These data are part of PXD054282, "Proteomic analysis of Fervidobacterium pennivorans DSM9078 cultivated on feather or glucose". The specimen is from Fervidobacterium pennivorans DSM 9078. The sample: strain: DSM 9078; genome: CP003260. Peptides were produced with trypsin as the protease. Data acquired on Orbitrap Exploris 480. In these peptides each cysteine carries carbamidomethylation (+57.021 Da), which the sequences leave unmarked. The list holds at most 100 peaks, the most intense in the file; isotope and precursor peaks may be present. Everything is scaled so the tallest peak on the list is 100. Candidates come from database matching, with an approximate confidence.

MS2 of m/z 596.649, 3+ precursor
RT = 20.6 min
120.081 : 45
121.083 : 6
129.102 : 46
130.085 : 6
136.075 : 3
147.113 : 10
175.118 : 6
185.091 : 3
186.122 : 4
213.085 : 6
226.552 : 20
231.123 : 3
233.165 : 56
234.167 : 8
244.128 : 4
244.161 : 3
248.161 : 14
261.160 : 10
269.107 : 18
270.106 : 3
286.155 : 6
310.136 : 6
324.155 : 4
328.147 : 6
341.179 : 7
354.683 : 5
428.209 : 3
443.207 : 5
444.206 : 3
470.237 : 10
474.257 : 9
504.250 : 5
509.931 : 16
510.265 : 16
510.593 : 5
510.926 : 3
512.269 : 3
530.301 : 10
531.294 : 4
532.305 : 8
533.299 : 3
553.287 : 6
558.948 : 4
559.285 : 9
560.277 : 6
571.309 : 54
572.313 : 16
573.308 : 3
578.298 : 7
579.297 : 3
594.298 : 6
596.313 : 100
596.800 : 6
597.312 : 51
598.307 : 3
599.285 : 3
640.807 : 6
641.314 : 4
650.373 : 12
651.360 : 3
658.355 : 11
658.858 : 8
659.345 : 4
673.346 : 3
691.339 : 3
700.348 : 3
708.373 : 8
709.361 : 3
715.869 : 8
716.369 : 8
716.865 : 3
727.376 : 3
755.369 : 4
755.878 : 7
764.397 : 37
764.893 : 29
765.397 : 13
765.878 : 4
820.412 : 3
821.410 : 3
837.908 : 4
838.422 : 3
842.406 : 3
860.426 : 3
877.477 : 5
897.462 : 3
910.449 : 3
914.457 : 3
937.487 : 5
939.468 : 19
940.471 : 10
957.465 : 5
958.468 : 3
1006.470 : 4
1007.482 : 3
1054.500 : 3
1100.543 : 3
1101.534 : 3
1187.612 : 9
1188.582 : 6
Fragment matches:
147.113,y1 +K
248.161,y2 +T
474.257,y4 +PE
571.309,y5 +P
286.155,y5 2+
708.373,y6 +H
354.683,y6 2+
1187.612,y10
594.298,y10 2+
658.355,y11 2+ +K
715.869,y12 2+ +D
764.397,y13 2+ +P
509.931,y13 3+
261.160,b2 +IF
129.102,y1-H2O
130.085,y1-NH3
691.339,y6-NH3
755.878,y13-NH3 2+
233.165,a2
244.128,DK internal
324.155,PPE internal
341.179,PDK internal
120.081,immonium F
136.075,immonium Y
121.083,immonium F 13C
234.167,a2 13C
510.265,y13 3+ 13C
572.313,y5 13C
658.858,y11 2+ 13C
716.369,y12 2+ 13C
716.865,y12 2+ 13C2
764.893,y13 2+ 13C
765.397,y13 2+ 13C2
Best hit: IFPDKSYTKHPPETK
Probability: 99%
Mods: none
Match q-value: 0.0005
Taxon: Fervidobacterium pennivorans
Precursor neutral mass: 1786.925 Da
Order not shown by the fragments: I1-F2, S6-K9, P12-E13